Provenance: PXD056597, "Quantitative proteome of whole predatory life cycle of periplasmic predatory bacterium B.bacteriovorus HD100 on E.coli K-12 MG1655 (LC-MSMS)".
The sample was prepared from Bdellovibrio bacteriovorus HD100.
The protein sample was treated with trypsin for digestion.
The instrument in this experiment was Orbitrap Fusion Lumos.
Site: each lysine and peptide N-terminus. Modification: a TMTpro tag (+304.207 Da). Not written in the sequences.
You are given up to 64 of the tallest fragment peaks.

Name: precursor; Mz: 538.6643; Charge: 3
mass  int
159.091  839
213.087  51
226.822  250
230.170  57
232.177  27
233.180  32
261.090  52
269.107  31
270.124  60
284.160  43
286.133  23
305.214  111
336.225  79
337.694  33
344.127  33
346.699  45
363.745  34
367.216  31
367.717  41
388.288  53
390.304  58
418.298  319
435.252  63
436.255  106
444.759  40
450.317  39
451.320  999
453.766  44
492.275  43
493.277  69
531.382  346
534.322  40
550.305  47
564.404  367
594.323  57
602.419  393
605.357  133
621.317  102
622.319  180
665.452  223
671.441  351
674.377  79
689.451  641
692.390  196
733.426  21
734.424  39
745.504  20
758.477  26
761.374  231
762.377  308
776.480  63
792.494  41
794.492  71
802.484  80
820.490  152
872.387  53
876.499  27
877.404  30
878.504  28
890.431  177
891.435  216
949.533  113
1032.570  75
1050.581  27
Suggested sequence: LIASMETLK
Certainty: near certain
Error: -0.5 ppm | Explained intensity: 52% | Backbone bonds with an ion: 8 of 8 | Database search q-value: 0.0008 | From protein: Methyl-accepting transducer domain-containing protein (B9G79_17005, A0A1Z3NCH8) | Location: 297-305 | Observed mass: 1612.971 Da | Stretches of unproven order: none
Fragment matches: 451.320 y1 | 689.451 b4 | 602.419 b3 | 564.404 y2 | 671.441 b4-18 | 531.382 b2 | 418.298 b1 | 665.452 y3 | 820.490 b5 | 949.533 b6 | 305.214 whole tag | 802.484 b5-18 | 1032.570 b7-18 | 794.492 y4 | 776.480 y4-18 | 390.304 a1 | 261.090 int ME | 792.494 a5 | 1050.581 b7